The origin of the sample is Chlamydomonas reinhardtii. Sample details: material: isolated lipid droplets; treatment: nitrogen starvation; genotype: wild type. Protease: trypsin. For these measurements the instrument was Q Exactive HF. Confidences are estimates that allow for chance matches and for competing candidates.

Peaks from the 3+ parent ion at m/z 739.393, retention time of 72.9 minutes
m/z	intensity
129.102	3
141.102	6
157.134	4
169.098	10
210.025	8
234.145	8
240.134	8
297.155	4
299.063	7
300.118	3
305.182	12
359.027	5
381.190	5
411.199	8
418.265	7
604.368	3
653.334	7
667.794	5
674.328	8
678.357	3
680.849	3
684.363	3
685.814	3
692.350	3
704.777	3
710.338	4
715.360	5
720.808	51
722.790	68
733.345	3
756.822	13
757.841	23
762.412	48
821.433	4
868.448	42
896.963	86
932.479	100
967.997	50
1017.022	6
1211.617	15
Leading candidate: ALPAAGPDGVRPPSPNDSVIASK, 99%
Chemical formula: C96H158N28O32
Monoisotopic mass: 2215.1597 Da
Share of listed intensity explained: 62%
Backbone bonds with an ion: 11 of 22
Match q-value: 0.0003
Protein: Uncharacterized protein (CHLRE_12g519300v5, A8J635)
Location: 122-144
Measured neutral mass: 2215.157 Da
Peak labels: y1-H2O (129.102), int. PA-CO (141.102), a2 (157.134), int. PA (169.098), y2 (234.145), int. PAA (240.134), int. PAAG (297.155), y3 (305.182), y4 (418.265), y6 (604.368), y13^2+ (684.363), y15^2+ (762.412), y17^2+ (868.448), y18^2+ (896.963), y19^2+ (932.479), y20^2+ (967.997), y12 (1211.617)